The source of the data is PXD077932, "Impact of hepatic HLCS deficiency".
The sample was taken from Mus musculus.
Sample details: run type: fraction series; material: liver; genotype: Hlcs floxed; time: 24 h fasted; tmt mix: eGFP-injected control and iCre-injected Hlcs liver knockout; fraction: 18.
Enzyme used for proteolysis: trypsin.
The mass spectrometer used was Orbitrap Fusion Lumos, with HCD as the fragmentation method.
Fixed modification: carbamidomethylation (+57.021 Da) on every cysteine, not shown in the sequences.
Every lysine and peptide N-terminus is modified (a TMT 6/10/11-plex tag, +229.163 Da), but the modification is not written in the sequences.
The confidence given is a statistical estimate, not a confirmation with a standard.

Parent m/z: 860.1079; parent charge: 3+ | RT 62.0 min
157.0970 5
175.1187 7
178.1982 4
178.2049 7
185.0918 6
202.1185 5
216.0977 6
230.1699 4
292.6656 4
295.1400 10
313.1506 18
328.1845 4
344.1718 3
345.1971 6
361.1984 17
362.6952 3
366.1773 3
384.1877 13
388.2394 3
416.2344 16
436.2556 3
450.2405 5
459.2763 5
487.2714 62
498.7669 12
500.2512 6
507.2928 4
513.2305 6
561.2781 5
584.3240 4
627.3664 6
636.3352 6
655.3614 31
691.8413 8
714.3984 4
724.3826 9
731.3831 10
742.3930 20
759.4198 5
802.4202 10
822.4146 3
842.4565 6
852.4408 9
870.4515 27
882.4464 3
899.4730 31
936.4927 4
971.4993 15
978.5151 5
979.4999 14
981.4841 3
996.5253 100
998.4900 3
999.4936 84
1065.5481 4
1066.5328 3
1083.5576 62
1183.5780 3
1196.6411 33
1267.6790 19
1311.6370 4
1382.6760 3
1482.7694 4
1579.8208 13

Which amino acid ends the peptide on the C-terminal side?
The residue is arginine (R).

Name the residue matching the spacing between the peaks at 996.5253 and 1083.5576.
A residue mass of 87.0320, that of serine (S), matches the observed gap of 87.0323.

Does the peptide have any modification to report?
Negative.

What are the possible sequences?
DAAPASQEPSQALSPPAGLAEWR (confidence 99%)

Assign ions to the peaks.
y1	175.1187
y2	361.1984
y4	561.2781
y6	731.3831
y7	802.4202
y8	899.4730
y8^2	450.2405
y9	996.5253
y9^2	498.7669
y10	1083.5576
y11	1196.6411
y12	1267.6790
y14	1482.7694
y15	1579.8208
b1	345.1971
b2	416.2344
b3	487.2714
b4	584.3240
b5	655.3614
b6	742.3930
b7	870.4515
b8	999.4936
b10	1183.5780
b11	1311.6370
b12	1382.6760
y2-17	344.1718
y8-17	882.4464
y9-18	978.5151
y9-17	979.4999
y10-18	1065.5481
y10-17	1066.5328
b6-18	724.3826
b7-18	852.4408
b8-18	981.4841
a2	388.2394
a3	459.2763
a5	627.3664
a6	714.3984
a7	842.4565
a8	971.4993
int PS-28	157.0970
int PS	185.0918
int SQ	216.0977
int PSQ-18	295.1400
int PSQ	313.1506
int PASQ	384.1877
int PPAGL	436.2556
int LAEW	500.2512
int PPAGLA	507.2928
int PASQE	513.2305
intact tag	230.1699

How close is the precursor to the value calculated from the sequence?
Theoretical m/z = 860.1081, thus error = -0.3 ppm.

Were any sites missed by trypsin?
It has none.

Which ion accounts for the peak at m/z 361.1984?
For m/z 361.1984, the assignment is y2: the last 2 residues (WR), charge 1+.